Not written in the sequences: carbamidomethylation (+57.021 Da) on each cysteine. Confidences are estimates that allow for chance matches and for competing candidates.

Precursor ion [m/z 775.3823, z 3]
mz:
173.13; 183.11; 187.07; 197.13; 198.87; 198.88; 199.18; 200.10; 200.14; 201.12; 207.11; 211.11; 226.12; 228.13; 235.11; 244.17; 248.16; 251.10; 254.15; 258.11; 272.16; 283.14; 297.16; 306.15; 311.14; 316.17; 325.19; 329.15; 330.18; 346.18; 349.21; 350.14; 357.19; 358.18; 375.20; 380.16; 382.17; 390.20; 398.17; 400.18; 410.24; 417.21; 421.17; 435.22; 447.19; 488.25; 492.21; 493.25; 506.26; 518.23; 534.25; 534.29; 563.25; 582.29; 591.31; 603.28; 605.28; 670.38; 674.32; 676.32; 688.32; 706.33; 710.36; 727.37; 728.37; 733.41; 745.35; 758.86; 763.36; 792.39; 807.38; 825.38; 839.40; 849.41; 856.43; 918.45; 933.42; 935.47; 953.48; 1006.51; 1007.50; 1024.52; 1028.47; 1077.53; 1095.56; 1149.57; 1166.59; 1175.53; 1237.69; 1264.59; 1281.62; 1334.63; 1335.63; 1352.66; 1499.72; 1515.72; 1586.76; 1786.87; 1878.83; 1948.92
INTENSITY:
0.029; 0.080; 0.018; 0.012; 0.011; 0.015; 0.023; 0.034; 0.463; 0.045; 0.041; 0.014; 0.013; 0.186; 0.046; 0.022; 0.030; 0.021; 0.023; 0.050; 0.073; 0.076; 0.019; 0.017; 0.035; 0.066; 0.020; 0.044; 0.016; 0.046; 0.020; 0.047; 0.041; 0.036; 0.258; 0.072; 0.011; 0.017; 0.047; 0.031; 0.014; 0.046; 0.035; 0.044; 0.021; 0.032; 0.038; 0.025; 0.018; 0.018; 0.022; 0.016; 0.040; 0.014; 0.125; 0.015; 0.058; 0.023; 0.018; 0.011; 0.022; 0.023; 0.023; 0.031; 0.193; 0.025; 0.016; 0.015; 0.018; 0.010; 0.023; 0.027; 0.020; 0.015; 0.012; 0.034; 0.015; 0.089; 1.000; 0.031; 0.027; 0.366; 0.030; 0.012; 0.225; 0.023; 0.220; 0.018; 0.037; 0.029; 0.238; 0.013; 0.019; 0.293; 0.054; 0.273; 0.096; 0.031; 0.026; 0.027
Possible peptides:
1. NLFYSLAYADAAAPQHGNATTK (confidence 0.99)
Theoretical neutral mass: 2323.1233 Da
Precursor mass error: +0.8 ppm
Matched intensity: 83%
Cleavages seen: 17 of 21
Neutral mass: 2323.125 Da
Interpreted peaks:
248.16  y2+ +TK
349.21  y3+ +T
534.29  y5+ +NA
591.31  y6+ +G
728.37  y7+ +H
856.43  y8+ +Q
953.48  y9+ +P
1024.52  y10+ +A
1095.56  y11+ +A
1166.59  y12+ +A
1281.62  y13+ +D
1352.66  y14+ +A
1515.72  y15+ +Y
1586.76  y16+ +A
1786.87  y18+ +SL
228.13  b2+ +NL
375.20  b3+ +F
710.36  y7-H2O+
839.40  y8-NH3+
935.47  y9-H2O+
1006.51  y10-H2O+
1007.50  y10-NH3+
1149.57  y12-NH3+
1264.59  y13-NH3+
1335.63  y14-NH3+
211.11  b2-NH3+
357.19  b3-H2O+
358.18  b3-NH3+
792.39  b7-NH3+
200.14  a2+
173.13  SL-CO internal
183.11  SL-H2O internal
187.07  AD internal
201.12  SL internal
207.11  AY-CO internal
226.12  PQ internal
235.11  AY internal
251.10  YS internal
254.15  SLA-H2O internal
258.11  ADA internal
272.16  SLA internal
283.14  FY-CO internal
297.16  APQ internal
306.15  AYA internal
311.14  FY internal
329.15  ADAA internal
350.14  YAD internal
380.16  FYS-H2O internal
398.17  FYS internal
421.17  AYAD internal
435.22  YSLA internal
534.25  PQHGN internal
605.28  PQHGNA internal

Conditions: Experimental condition: organism: Treponema phagedenis; material: cell pellet. The proteins underwent trypsin digestion. Mass spectrometer: Q Exactive.